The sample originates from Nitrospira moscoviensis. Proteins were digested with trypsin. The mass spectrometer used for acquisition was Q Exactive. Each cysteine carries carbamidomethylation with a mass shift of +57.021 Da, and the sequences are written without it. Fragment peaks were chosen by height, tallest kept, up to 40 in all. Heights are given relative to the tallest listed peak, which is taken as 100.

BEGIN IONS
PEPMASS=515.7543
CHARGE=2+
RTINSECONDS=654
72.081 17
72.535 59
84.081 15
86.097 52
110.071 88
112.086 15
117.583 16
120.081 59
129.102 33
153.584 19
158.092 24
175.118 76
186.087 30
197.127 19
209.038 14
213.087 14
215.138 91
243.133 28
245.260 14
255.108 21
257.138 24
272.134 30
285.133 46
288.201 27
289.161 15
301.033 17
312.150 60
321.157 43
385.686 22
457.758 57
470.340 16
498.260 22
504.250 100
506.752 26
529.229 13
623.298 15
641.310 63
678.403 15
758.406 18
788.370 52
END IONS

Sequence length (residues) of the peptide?
Residues: 8.

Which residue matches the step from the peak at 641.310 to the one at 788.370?
Here the gap is 147.060, a match for phenylalanine (F) with its residue mass of 147.068.

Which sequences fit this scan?
EIFHTNNR (prob. 99%)

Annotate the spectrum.
86.097 [imm. L/I], 110.071 [imm. H], 112.086 [imm. R-NH3], 120.081 [imm. F], 158.092 [y_1-NH3], 175.118 [y_1], 215.138 [a_2], 243.133 [b_2], 257.138 [int(FH-CO)], 272.134 [y_2-NH3], 285.133 [int(FH)], 289.161 [y_2], 312.150 [y_5-H2O²⁺], 321.157 [y_5²⁺], 385.686 [y_6-H2O²⁺], 504.250 [y_4], 506.752 [prec-H2O²⁺], 623.298 [y_5-H2O], 641.310 [y_5], 788.370 [y_6]

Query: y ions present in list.
y1, y2, y4, y5 and y6.